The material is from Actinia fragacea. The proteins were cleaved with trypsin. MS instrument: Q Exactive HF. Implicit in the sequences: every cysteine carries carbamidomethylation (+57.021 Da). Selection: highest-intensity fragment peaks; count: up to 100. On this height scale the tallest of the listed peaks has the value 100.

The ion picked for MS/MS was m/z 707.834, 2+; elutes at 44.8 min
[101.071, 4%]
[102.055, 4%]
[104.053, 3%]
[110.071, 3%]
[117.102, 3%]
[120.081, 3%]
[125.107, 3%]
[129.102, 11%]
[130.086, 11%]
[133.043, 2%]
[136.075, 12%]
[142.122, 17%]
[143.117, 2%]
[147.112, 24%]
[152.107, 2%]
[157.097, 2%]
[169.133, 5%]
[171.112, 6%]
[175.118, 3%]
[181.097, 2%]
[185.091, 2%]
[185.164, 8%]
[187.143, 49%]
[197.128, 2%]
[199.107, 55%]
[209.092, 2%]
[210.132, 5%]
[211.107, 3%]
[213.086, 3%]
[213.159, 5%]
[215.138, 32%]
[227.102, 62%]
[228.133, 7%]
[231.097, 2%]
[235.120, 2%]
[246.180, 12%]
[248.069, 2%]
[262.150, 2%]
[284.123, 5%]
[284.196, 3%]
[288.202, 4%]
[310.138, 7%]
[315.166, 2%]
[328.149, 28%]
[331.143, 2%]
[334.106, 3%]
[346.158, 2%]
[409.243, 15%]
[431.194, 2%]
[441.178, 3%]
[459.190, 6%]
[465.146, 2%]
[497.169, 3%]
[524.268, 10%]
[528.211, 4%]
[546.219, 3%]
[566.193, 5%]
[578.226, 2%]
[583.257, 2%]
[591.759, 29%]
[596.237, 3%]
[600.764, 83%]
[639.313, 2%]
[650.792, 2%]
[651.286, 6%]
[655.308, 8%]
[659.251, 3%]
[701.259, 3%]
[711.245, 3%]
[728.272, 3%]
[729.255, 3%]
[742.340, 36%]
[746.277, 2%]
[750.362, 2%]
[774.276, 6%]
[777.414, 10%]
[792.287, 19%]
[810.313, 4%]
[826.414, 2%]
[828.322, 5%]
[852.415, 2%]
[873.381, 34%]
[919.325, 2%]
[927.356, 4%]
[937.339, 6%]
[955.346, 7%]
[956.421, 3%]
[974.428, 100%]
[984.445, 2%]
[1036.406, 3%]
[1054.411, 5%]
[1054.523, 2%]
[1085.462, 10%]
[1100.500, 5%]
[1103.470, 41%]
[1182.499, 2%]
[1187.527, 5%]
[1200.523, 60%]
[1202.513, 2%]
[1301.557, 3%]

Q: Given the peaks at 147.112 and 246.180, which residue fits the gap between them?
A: Observed 99.068, residue mass 99.068, matched to valine (V).

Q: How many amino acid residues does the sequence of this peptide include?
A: A total of 12 residues.

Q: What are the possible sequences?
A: ITPETMSMDYVK
ID confidence: secure
Other contenders: none found

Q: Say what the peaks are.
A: 102.055: Imm-E, 104.053: Imm-M, 129.102: y1-H2O, 130.086: y1-NH3, 136.075: Imm-Y, 147.112: y1, 171.112: int(TP-CO), 181.097: int(TP-H2O), 187.143: a2, 197.128: b2-H2O, 199.107: int(TP), 209.092: int(PE-H2O), 213.086: int(ET-H2O), 215.138: b2, 227.102: int(PE), 231.097: int(ET), 246.180: y2, 284.196: a3, 310.138: int(TPE-H2O), 328.149: int(TPE), 334.106: int(SMD), 409.243: y3, 459.190: int(PETM), 465.146: int(MSMD), 497.169: int(SMDY), 524.268: y4, 546.219: int(PETMS), 591.759: y10-H2O^2, 600.764: y10^2, 651.286: y11^2, 655.308: y5, 742.340: y6, 873.381: y7, 956.421: y8-H2O, 974.428: y8, 1085.462: y9-H2O, 1103.470: y9, 1200.523: y10

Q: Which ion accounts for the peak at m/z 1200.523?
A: m/z 1200.523 is identified as y10, representing the last 10 residues (PETMSMDYVK), charge 1+.